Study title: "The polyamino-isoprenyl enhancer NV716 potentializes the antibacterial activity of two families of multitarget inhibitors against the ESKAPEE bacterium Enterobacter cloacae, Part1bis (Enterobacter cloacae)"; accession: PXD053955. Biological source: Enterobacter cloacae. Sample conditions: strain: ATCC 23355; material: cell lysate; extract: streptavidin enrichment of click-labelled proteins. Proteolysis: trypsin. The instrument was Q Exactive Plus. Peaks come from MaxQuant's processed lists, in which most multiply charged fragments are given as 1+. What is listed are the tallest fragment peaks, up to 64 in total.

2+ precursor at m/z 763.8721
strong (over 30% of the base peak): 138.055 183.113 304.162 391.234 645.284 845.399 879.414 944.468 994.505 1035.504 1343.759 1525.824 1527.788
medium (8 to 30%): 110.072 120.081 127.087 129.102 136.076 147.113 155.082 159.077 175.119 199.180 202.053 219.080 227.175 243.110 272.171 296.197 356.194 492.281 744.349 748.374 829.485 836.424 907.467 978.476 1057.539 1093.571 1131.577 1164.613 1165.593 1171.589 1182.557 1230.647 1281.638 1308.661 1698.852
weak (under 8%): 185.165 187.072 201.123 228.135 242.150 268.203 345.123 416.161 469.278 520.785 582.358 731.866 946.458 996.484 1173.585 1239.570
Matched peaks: 147.113 -> y1, 391.234 -> y3, 492.281 -> y4, 907.467 -> y8, 994.505 -> y9, 1093.571 -> y10, 1164.613 -> y11, 1308.661 -> y13, 219.080 -> b2, 129.102 -> y1-H2O, 155.082 -> b2-CH4SO, 345.123 -> b4-H2O, 416.161 -> b5-H2O, 120.081 -> immonium F
Best match: AM[Oxidation]GSAVSAC[Carbamidomethyl]LATPFK (prob. 0.99)
Elemental formula: C65H107N17O21S2
Calculated mass: 1525.7269 Da
Precursor error: +1.8 ppm
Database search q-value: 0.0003
Neutral mass: 1525.730 Da